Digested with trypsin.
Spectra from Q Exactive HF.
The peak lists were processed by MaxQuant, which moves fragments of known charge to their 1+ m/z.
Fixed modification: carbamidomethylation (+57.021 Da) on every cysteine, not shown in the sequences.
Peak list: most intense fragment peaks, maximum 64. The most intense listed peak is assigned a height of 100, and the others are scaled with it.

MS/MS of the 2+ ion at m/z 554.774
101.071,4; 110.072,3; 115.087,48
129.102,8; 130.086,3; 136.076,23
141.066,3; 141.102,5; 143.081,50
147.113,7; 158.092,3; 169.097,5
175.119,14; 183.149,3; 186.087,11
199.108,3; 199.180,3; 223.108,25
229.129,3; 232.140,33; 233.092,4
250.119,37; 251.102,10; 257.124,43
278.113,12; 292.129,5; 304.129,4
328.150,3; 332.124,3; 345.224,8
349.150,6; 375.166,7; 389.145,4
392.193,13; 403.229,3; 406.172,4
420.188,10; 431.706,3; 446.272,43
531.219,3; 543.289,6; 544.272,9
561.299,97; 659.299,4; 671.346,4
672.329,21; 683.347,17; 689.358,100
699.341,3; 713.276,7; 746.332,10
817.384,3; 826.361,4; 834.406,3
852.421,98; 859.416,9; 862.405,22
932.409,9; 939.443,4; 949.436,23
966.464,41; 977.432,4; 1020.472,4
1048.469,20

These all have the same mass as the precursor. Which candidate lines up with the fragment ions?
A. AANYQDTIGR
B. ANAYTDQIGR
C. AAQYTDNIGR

The answer is A, AANYQDTIGR.

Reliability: near certain
Matched peaks: y6 689.358; y7 852.421; y5 561.299; b2 143.081; a2 115.087; y4 446.272; b3 257.124; y8 966.464; int NY-CO 250.119; y2 232.140; Imm-Y 136.076; y8-NH3 949.436; y6-NH3 672.329; y1 175.119; a4 392.193; int NY 278.113; int AN 186.087; b4 420.188; y5-NH3 544.272; y3 345.224; y5-H2O 543.289; int ANY 349.150; int YQ 292.129; y6-H2O 671.346; y9-NH3 1020.472; int NYQ 406.172; Imm-Q 101.071; b5-NH3 531.219; y7-H2O 834.406; y1-NH3 158.092; a3 229.129